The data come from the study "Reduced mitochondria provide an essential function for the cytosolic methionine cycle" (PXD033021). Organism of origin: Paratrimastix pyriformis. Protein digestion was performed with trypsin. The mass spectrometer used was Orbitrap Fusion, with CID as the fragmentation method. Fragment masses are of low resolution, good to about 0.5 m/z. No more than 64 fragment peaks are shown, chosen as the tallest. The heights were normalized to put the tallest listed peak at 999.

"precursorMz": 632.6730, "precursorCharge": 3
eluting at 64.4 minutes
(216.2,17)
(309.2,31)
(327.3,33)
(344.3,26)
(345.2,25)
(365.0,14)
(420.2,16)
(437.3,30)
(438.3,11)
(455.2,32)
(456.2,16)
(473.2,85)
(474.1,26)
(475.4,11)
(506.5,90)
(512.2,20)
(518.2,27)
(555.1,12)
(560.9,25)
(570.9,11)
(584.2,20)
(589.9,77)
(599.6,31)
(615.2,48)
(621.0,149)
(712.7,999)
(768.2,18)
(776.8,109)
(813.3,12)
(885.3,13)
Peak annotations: 506.5 y7(2+), 599.6 y9(2+), 712.7 y11(2+), 776.8 y12(2+), 518.2 y12(3+), 560.9 y13(3+), 589.9 y14(3+), 473.2 b4, 885.3 b8, 455.2 b4-H2O, 474.1 b4 isotope
Ranking:
* [Acetyl]-SSQQPEGEPSVVK[TMT6plex]PR, 0.99
Chemical formula: C78[13C]4H135N22[15N]O28
Monoisotopic mass: 1894.9951 Da
Precursor error: +1.1 ppm
Share of listed intensity explained: 74%
Bond coverage: 6 of 14
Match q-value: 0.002
Protein: Mannosyltransferase (PAPYR_8194, A0ABQ8UB77)
Location: 2-16
Protein's organism: Paratrimastix pyriformis
Observed mass: 1894.997 Da